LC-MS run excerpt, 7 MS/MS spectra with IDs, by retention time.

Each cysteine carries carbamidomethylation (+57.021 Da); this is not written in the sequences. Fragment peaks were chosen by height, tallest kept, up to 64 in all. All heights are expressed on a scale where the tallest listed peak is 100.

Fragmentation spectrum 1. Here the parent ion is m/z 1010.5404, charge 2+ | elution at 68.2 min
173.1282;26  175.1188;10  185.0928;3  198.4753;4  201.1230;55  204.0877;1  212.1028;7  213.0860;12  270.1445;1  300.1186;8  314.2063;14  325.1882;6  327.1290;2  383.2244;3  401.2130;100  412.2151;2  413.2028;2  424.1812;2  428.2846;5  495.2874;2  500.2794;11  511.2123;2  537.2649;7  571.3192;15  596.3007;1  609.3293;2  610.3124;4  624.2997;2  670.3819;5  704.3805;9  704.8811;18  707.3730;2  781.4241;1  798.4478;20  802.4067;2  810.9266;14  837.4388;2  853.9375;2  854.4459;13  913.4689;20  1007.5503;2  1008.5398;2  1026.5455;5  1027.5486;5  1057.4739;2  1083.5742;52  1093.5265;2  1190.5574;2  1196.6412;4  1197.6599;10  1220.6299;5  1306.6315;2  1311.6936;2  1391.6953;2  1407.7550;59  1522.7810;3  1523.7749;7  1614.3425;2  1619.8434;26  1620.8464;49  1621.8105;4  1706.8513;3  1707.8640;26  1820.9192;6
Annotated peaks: 175.1188 -> y1 +R, 401.2130 -> y3 +PE, 500.2794 -> y4 +V, 571.3192 -> y5 +A, 670.3819 -> y6 +V, 798.4478 -> y7 +Q, 913.4689 -> y8 +D, 1026.5455 -> y9 +I, 1083.5742 -> y10 +G, 1196.6412 -> y11 +L, 1407.7550 -> y13 +PN, 704.3805 -> y13 2+, 1522.7810 -> y14 +D, 1706.8513 -> y16 +SP, 853.9375 -> y16 2+, 201.1230 -> b2 +TV, 314.2063 -> b3 +I, 1619.8434 -> b16, 781.4241 -> y7-NH3, 1008.5398 -> y9-H2O, 383.2244 -> b4-H2O, 173.1282 -> a2, 185.0928 -> internal SP, 212.1028 -> internal PN, 213.0860 -> internal PD, 300.1186 -> internal SPD, 325.1882 -> internal PNL, 327.1290 -> internal DPN, 413.2028 -> internal ISPD, 424.1812 -> internal PDPN, 495.2874 -> internal PNLGI, 537.2649 -> internal PDPNL, 1027.5486 -> y9 13C, 1620.8464 -> b16 13C
Sequence: TVISPDPNLGIDQVAVPER
Conf.: very strong, 99%
Also possible: none
PTMs: none | Species: Sordaria macrospora | Precursor neutral mass: 2019.066 Da | Stretches of unproven order: T1-V2, S4-P5, P7-N8, P17-E18

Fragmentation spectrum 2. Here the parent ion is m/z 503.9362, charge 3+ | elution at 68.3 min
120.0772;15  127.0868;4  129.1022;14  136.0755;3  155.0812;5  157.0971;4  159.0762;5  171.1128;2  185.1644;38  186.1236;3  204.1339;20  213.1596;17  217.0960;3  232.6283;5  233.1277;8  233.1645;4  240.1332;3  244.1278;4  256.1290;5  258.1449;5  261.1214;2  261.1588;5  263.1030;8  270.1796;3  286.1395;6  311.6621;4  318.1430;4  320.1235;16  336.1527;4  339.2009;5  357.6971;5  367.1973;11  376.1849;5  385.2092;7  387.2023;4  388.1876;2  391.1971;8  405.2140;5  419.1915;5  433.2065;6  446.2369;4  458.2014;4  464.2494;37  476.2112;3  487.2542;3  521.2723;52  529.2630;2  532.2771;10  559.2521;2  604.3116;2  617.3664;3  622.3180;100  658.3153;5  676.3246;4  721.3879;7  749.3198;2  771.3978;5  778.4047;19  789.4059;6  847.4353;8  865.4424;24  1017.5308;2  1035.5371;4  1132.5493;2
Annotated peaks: 204.1339 -> y2 +GK, 367.1973 -> y3 +Y, 464.2494 -> y4 +P, 232.6283 -> y4 2+, 521.2723 -> y5 +G, 622.3180 -> y6 +T, 311.6621 -> y6 2+, 721.3879 -> y7 +V, 778.4047 -> y8 +G, 865.4424 -> y9 +S, 1035.5371 -> y11 +GL, 213.1596 -> b2 +VL, 532.2771 -> b5 +FDG, 789.4059 -> b8 +LSG, 129.1022 -> y1-H2O, 186.1236 -> y2-H2O, 446.2369 -> y4-H2O, 604.3116 -> y6-H2O, 847.4353 -> y9-H2O, 1017.5308 -> y11-H2O, 1132.5493 -> y12-H2O, 771.3978 -> b8-H2O, 185.1644 -> a2, 127.0868 -> internal GP-CO, 155.0812 -> internal GP, 157.0971 -> internal GV, 159.0762 -> internal TG, 171.1128 -> internal GL, 233.1277 -> internal PY-CO, 233.1645 -> internal LF-CO, 240.1332 -> internal GLS-H2O, 244.1278 -> internal SGV, 256.1290 -> internal TGP, 258.1449 -> internal GLS, 261.1214 -> internal PY, 261.1588 -> internal LF, 263.1030 -> internal FD, 286.1395 -> internal DGL, 318.1430 -> internal GPY, 320.1235 -> internal FDG, 376.1849 -> internal LFD, 419.1915 -> internal TGPY, 433.2065 -> internal LFDG, 136.0755 -> Imm-Y
Sequence: VLFDGLSGVTGPYGK
Conf.: very strong, 99%
Also possible: none
PTMs: none | Species: Sordaria macrospora | Precursor neutral mass: 1508.787 Da | Stretches of unproven order: V1-L2, F3-D4, G14-K15

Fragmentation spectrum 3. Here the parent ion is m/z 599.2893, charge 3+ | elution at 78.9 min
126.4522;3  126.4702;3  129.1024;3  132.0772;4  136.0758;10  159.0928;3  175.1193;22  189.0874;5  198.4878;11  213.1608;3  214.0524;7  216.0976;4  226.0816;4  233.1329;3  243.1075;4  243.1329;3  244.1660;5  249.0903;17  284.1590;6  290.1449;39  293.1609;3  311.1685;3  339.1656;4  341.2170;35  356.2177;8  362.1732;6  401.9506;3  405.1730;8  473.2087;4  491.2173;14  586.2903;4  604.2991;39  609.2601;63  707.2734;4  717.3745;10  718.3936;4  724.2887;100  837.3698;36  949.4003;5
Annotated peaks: 175.1193 -> y1 +R, 290.1449 -> y2 +D, 405.1730 -> y3 +D, 609.2601 -> y5 +GF, 724.2887 -> y6 +D, 837.3698 -> y7 +L, 249.0903 -> b2 +TM[+15.9949], 362.1732 -> b3 +L, 491.2173 -> b4 +E, 604.2991 -> b5 +L, 717.3745 -> b6 +L, 473.2087 -> b4-H2O, 586.2903 -> b5-H2O, 243.1075 -> internal NQ, 243.1329 -> internal LE, 341.2170 -> internal LLN, 356.2177 -> internal LEL
Sequence: TM[+15.9949]LELLNQLDGFDDR
Conf.: very strong, 99%
Also possible: none
PTMs: oxidation on M2 | Species: Sordaria macrospora | Precursor neutral mass: 1794.846 Da | Stretches of unproven order: T1-M2, N7-Q8, G11-F12

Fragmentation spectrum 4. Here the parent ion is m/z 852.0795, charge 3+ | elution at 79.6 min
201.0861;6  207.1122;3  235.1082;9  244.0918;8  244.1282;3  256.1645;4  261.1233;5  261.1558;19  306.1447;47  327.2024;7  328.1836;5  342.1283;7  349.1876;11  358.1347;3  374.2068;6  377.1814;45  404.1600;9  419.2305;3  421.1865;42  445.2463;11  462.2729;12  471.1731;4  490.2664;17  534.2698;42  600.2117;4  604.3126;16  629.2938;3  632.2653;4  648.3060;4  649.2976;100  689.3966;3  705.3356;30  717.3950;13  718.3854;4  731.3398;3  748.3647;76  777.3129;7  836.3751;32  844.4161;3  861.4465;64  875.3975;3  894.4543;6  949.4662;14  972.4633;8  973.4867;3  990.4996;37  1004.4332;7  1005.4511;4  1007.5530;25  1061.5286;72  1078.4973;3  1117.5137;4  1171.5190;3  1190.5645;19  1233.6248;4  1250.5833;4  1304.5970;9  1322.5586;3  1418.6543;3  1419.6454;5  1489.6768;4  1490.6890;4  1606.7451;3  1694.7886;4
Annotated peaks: 261.1558 -> y2 +NK, 421.1865 -> y3 +C, 534.2698 -> y4 +L, 649.2976 -> y5 +D, 748.3647 -> y6 +V, 990.4996 -> y8 +EL, 1061.5286 -> y9 +A, 1190.5645 -> y10 +E, 1418.6543 -> y12 +NN, 306.1447 -> b3 +AAY, 377.1814 -> b4 +A, 490.2664 -> b5 +L, 604.3126 -> b7 +GG, 717.3950 -> b8 +L, 861.4465 -> b10 +GS, 244.1282 -> y2-NH3, 404.1600 -> y3-NH3, 632.2653 -> y5-NH3, 731.3398 -> y6-NH3, 844.4161 -> y7-NH3, 349.1876 -> a4, 462.2729 -> a5, 689.3966 -> a8, 201.0861 -> internal EA, 207.1122 -> internal AY-CO, 235.1082 -> internal AY, 244.0918 -> internal NE, 328.1836 -> internal LVD, 358.1347 -> internal NNE, 419.2305 -> internal AYAL, 1419.6454 -> y12 13C
Sequence: AAYALGGLGSGFANNEAELVDLCNK
Conf.: very strong, 99%
Also possible: none
PTMs: only the fixed ones | Species: Sordaria macrospora | Precursor neutral mass: 2553.217 Da | Stretches of unproven order: A1-Y3, G9-S10, G11-A13, E18-L19, N24-K25
Further peaks fit a co-eluting peptide: TVQLLHSDLPEDEELMGYYFR, charge 3, m/z 852.41; its peaks: 705.3356 -> y5, 836.3751 -> y6, 949.4662 -> y7, 1007.5530 -> b9, 1078.4973 -> y8

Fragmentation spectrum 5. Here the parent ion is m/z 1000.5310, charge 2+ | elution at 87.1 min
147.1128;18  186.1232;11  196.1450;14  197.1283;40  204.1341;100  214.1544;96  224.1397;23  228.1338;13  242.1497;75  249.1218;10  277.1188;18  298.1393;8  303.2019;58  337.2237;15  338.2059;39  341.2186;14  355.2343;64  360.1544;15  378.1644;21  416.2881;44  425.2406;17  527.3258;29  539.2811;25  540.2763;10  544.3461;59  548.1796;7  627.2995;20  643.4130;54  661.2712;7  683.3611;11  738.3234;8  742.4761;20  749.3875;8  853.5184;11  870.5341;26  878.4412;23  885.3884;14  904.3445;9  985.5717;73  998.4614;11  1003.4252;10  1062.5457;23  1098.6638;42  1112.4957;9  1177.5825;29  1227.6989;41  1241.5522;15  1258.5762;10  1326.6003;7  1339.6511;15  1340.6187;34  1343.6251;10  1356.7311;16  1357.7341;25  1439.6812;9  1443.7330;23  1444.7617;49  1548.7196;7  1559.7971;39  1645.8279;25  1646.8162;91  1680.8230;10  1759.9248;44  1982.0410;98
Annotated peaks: 147.1128 -> y1 +K, 204.1341 -> y2 +G, 303.2019 -> y3 +V, 416.2881 -> y4 +L, 544.3461 -> y5 +Q, 643.4130 -> y6 +V, 742.4761 -> y7 +V, 870.5341 -> y8 +Q, 985.5717 -> y9 +D, 1098.6638 -> y10 +L, 1227.6989 -> y11 +E, 1356.7311 -> y12 +E, 1645.8279 -> y15 +SDS, 242.1497 -> b2 +QL, 355.2343 -> b3 +L, 1258.5762 -> b11, 186.1232 -> y2-H2O, 527.3258 -> y5-NH3, 853.5184 -> y8-NH3, 224.1397 -> b2-H2O, 337.2237 -> b3-H2O, 338.2059 -> b3-NH3, 425.2406 -> b4-NH3, 539.2811 -> b5-H2O, 627.2995 -> b6-NH3, 885.3884 -> b8-NH3, 998.4614 -> b9-NH3, 1112.4957 -> b10-H2O, 1241.5522 -> b11-NH3, 1339.6511 -> b12-H2O, 1340.6187 -> b12-NH3, 1439.6812 -> b13-NH3, 1680.8230 -> b15-NH3, 214.1544 -> a2, 228.1338 -> internal QV, 341.2186 -> internal VQL, 1357.7341 -> y12 13C
Sequence: QLLSDSEELDQVVQLVGK
Conf.: very strong, 99%
Also possible: none
PTMs: none | Species: Sordaria macrospora | Precursor neutral mass: 1999.047 Da | Stretches of unproven order: Q1-L2, S4-S6

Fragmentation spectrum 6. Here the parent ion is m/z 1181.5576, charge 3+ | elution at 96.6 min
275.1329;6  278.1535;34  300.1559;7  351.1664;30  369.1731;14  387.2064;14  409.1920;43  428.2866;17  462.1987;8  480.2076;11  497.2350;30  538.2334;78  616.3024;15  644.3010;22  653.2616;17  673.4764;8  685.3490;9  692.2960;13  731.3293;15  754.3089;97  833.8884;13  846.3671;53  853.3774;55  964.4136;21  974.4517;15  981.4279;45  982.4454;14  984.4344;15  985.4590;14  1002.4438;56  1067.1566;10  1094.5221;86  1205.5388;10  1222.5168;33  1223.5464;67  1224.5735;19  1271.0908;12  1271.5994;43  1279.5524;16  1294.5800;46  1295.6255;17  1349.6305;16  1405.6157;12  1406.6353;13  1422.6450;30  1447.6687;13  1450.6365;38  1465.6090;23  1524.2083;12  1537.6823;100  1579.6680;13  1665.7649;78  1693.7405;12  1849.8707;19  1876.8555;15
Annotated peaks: 278.1535 -> y2 +MK, 409.1920 -> y3 +M, 538.2334 -> y4 +E, 653.2616 -> y5 +D, 754.3089 -> y6 +T, 853.3774 -> y7 +V, 981.4279 -> y8 +Q, 1094.5221 -> y9 +L, 1223.5464 -> y10 +E, 1294.5800 -> y11 +A, 1422.6450 -> y12 +Q, 1537.6823 -> y13 +D, 1665.7649 -> y14 +K, 1849.8707 -> y16 +AL, 1271.0908 -> y22 2+, 1406.6353 -> y25 2+ +DGV, 369.1731 -> b3 +[-17.0265]-QKE, 497.2350 -> b4 +Q, 644.3010 -> b5 +F, 731.3293 -> b6 +S, 846.3671 -> b7 +D, 1002.4438 -> b9 +GV, 1222.5168 -> b11 +GY, 1279.5524 -> b12 +G, 1465.6090 -> b13 +W, 1693.7405 -> b15 +ID, 964.4136 -> y8-NH3, 1205.5388 -> y10-H2O, 1405.6157 -> y12-NH3, 974.4517 -> y17-NH3 2+, 351.1664 -> b3-H2O, 480.2076 -> b4-NH3, 984.4344 -> b9-H2O, 616.3024 -> a5, 300.1559 -> internal IDA
Sequence: [-17.0265]-QKEQFSDGVGYGWIDALKDQAELQVTDEMMK
Conf.: very strong, 99%
Also possible: none
PTMs: cyclisation to pyroglutamate on the N-terminus | Species: Sordaria macrospora | Precursor neutral mass: 3541.651 Da | Stretches of unproven order: Q1-E3, G8-V9, G10-Y11, I14-D15, A16-L17, M30-K31

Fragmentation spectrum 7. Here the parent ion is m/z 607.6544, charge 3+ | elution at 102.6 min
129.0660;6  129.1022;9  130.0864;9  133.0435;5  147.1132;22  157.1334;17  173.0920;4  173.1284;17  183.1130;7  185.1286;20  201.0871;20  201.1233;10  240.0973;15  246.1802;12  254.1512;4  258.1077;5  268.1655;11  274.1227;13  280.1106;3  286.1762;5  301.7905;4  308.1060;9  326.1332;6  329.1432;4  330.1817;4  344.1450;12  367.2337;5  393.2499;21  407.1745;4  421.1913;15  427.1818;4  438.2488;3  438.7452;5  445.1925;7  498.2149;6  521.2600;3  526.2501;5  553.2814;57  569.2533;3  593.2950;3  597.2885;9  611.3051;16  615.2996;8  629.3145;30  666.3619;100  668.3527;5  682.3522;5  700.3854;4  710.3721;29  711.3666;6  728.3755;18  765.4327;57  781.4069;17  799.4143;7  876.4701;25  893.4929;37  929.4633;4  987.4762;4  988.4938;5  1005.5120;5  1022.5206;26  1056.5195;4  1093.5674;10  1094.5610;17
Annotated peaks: 147.1132 -> y1 +K, 246.1802 -> y2 +V, 393.2499 -> y3 +F, 553.2814 -> y4 +C, 666.3619 -> y5 +L, 765.4327 -> y6 +V, 893.4929 -> y7 +Q, 1022.5206 -> y8 +E, 1093.5674 -> y9 +A, 185.1286 -> b2 +LA, 286.1762 -> b3 +T, 629.3145 -> b6 +VED, 728.3755 -> b7 +V, 799.4143 -> b8 +A, 1056.5195 -> b10 +EQ, 129.1022 -> y1-H2O, 130.0864 -> y1-NH3, 876.4701 -> y7-NH3, 1005.5120 -> y8-NH3, 268.1655 -> b3-H2O, 367.2337 -> b4-H2O, 611.3051 -> b6-H2O, 710.3721 -> b7-H2O, 781.4069 -> b8-H2O, 157.1334 -> a2, 700.3854 -> a7, 173.0920 -> internal AT, 173.1284 -> internal TV-CO, 183.1130 -> internal TV-H2O, 201.0871 -> internal AE, 201.1233 -> internal TV, 240.0973 -> internal EQ-H2O, 258.1077 -> internal EQ, 274.1227 -> internal LC, 280.1106 -> internal CF-CO, 308.1060 -> internal CF, 326.1332 -> internal VED-H2O, 329.1432 -> internal AEQ, 344.1450 -> internal VED, 407.1745 -> internal CFV, 421.1913 -> internal LCF, 445.1925 -> internal TVED, 133.0435 -> Imm-C(cam)
Sequence: LATVEDVAEQVLCFVK
Conf.: very strong, 99%
Also possible: none
PTMs: only the fixed ones | Species: Sordaria macrospora | Precursor neutral mass: 1819.941 Da | Stretches of unproven order: L1-A2, V4-D6

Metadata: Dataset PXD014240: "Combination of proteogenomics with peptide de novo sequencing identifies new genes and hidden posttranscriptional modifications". The sample was obtained from Sordaria macrospora. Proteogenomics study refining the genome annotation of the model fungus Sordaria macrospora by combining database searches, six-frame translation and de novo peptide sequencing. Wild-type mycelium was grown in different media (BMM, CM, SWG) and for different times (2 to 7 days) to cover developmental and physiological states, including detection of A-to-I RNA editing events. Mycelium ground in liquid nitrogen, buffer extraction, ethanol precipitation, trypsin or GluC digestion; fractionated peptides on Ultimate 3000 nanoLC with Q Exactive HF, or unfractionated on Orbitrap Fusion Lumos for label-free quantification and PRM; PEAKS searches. Protease for the digest: trypsin.